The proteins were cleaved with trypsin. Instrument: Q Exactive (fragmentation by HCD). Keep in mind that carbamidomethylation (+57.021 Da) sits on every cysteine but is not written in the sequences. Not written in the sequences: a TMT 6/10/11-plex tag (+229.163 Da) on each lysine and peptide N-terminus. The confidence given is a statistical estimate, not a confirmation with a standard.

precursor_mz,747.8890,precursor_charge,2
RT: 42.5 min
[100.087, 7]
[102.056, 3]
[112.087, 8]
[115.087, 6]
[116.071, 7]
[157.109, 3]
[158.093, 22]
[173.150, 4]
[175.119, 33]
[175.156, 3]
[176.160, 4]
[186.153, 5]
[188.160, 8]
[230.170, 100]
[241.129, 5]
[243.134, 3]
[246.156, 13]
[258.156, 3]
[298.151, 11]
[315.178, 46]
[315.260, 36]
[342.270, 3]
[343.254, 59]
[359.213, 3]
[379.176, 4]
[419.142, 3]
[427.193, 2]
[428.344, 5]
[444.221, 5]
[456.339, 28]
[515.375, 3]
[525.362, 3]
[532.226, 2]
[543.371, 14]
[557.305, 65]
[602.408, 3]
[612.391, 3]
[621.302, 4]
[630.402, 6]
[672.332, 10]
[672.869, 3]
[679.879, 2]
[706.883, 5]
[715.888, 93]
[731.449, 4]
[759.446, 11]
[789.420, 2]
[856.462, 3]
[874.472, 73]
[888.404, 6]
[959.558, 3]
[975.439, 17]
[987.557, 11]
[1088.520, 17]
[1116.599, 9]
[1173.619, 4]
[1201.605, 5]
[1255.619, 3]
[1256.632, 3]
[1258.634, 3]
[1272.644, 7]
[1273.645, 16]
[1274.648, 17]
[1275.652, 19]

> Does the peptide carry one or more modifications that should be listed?
Yes. Modification list: oxidation on M10.

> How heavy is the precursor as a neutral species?
It is 1493.763 Da, since (m/z − 1.00728) × 2 gives that value.

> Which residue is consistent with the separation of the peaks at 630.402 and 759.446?
Here the gap is 129.044, a match for glutamate (E) with its residue mass of 129.043.

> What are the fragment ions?
175.119	y1 +R
379.176	y3 +GM[+15.9949]
621.302	y5 +IE
343.254	b1 +L
456.339	b2 +L
543.371	b3 +S
630.402	b4 +S
759.446	b5 +E
874.472	b6 +D
987.557	b7 +I
1116.599	b8 +E
1173.619	b9 +G
157.109	y1-H2O
158.093	y1-NH3
258.156	y2-CH4SO
315.178	y3-CH4SO
444.221	y4-CH4SO
557.305	y5-CH4SO
672.332	y6-CH4SO
888.404	y8-CH4SO
975.439	y9-CH4SO
1088.520	y10-CH4SO
525.362	b3-H2O
612.391	b4-H2O
856.462	b6-H2O
315.260	a1
428.344	a2
515.375	a3
602.408	a4
731.449	a5
959.558	a7
715.888	precursor-CH4SO^2+
419.142	internal-SSED
102.056	Imm-E
112.087	Imm-R-NH3
230.170	cleaved tag

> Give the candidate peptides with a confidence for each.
{"LLSSEDIEGM[+15.9949]R": "99%"}

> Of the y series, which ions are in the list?
y1, y3 and y5.